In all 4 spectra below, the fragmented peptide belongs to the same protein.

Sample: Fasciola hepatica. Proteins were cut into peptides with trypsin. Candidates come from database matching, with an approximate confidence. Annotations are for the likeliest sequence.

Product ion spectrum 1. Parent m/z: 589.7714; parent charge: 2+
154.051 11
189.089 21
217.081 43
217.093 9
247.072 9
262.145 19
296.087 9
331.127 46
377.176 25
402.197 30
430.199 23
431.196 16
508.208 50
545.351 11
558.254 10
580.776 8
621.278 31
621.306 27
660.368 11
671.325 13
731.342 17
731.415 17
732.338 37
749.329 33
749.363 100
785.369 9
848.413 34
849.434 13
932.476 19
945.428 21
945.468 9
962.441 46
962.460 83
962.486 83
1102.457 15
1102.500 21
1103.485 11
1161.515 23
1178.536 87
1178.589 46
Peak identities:
* 189.089 = a(2)
* 217.081 = b(2)
* 262.145 = y(2)
* 331.127 = b(3)
* 402.197 = a(4)
* 430.199 = b(4)
* 508.208 = y(4)
* 558.254 = b(5)
* 580.776 = parent-H2O++
* 671.325 = b(6)
* 731.342 = y(6)-H2O
* 732.338 = y(6)-NH3
* 749.363 = y(6)
* 848.413 = y(7)
* 945.428 = y(8)-NH3
* 962.460 = y(8)
* 1178.536 = parent
Likeliest peptide: SENVQLMDDK, 0.99

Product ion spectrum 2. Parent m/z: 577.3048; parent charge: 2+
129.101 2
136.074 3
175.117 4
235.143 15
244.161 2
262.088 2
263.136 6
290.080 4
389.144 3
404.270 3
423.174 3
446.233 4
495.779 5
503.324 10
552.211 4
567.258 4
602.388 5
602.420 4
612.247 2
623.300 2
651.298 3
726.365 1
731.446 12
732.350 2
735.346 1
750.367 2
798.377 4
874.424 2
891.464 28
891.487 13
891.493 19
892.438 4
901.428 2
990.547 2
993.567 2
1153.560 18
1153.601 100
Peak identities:
* 136.074 = immonium Y
* 175.117 = y(1)
* 235.143 = a(2)
* 263.136 = b(2)
* 389.144 = internal VC[Carbamidomethyl]E
* 423.174 = b(3)
* 446.233 = y(7)++
* 495.779 = y(8)++
* 503.324 = y(4)
* 552.211 = b(4)
* 602.388 = y(5)
* 731.446 = y(6)
* 732.350 = b(6)-H2O
* 874.424 = y(7)-NH3
* 891.464 = y(7)
* 990.547 = y(8)
Likeliest peptide: YVC[Carbamidomethyl]EVVTKR, 0.99

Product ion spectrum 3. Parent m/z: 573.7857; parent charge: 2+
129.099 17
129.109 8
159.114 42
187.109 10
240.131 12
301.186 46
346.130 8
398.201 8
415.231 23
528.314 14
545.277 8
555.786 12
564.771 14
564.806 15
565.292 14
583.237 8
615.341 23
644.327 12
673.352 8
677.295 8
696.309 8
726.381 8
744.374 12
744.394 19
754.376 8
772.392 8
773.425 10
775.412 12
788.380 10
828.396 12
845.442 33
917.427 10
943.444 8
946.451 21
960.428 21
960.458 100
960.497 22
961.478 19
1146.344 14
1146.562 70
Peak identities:
* 159.114 = a(2)
* 187.109 = b(2)
* 301.186 = y(3)
* 398.201 = y(4)-NH3
* 415.231 = y(4)
* 528.314 = y(5)
* 564.771 = parent-H2O++
* 615.341 = y(6)
* 726.381 = y(7)-H2O
* 744.394 = y(7)
* 828.396 = y(8)-NH3
* 845.442 = y(8)
* 943.444 = b(9)
* 960.458 = y(9)
* 1146.562 = parent
Likeliest peptide: SVDTESINPGK, 0.99

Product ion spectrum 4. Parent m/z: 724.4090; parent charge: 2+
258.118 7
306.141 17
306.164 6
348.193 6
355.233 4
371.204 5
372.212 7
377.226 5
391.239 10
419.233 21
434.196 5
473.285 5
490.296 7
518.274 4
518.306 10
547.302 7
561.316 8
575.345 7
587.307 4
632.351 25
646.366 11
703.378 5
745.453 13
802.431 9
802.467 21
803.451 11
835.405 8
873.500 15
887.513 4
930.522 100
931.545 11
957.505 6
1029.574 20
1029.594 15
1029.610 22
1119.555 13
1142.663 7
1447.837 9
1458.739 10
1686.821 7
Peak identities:
* 306.141 = b(3)
* 348.193 = internal AYL
* 391.239 = a(4)
* 419.233 = b(4)
* 518.306 = b(5)
* 561.316 = y(4)
* 632.351 = y(5)
* 646.366 = b(7)
* 703.378 = b(8)
* 745.453 = y(6)
* 802.467 = y(7)
* 873.500 = y(8)
* 887.513 = b(10)
* 930.522 = y(9)
* 1029.594 = y(10)
* 1142.663 = y(11)
Likeliest peptide: AAYLVGAGIAC[Carbamidomethyl]LLR, 0.99

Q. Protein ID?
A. Phosphotransferase (D915_000577, A0A4E0RNQ8).

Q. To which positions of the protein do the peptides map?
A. SENVQLMDDK (288-297), SVDTESINPGK (327-337), YVCEVVTKR (423-431), AAYLVGAGIACLLR (432-445).

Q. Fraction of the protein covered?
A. They cover 9% of the protein, 44 of its 507 residues.